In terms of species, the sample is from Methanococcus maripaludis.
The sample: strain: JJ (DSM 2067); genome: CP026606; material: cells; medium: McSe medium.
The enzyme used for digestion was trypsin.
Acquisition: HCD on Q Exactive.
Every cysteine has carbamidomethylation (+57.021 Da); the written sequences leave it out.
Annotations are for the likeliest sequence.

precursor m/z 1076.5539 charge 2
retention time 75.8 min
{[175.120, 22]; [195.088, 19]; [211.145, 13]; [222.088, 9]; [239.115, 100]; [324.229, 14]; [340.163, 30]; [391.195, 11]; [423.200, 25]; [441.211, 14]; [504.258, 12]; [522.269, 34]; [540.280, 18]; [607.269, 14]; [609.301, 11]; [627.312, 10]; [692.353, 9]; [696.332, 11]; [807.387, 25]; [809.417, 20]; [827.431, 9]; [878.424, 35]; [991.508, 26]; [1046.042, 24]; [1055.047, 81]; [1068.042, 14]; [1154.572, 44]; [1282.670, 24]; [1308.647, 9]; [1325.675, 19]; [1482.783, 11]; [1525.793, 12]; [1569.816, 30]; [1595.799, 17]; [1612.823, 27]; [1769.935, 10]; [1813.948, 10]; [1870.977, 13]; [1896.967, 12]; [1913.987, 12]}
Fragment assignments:
239.115,b2
1154.572,y10
878.424,y8
522.269,b5-H2O
340.163,b3
1612.823,y14
991.508,y9
423.200,b4-H2O
807.387,y7
175.120,y1
809.417,b8-H2O
1325.675,y11
540.280,b5
1595.799,y14-NH3
607.269,y5
441.211,b4
1068.042,precursor-NH3++
1896.967,y17-NH3
1525.793,y13
1913.987,y17
391.195,y3
696.332,b7-H2O
609.301,b6-H2O
627.312,b6
1308.647,y11-NH3
827.431,b8
Peptide: THTTVSSIK[+43.0058]YLASLSESER
Probability: 90%
Elemental formula: C91H150N26O34
Theoretical neutral mass: 2151.0808 Da
Precursor mass error: +5.8 ppm
Matched intensity: 68%
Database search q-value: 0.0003
Species: Methanococcus maripaludis
Observed mass: 2151.093 Da
Order taken from the database: T1-H2, S7-I8, S13-L14, S15-E16, S17-E18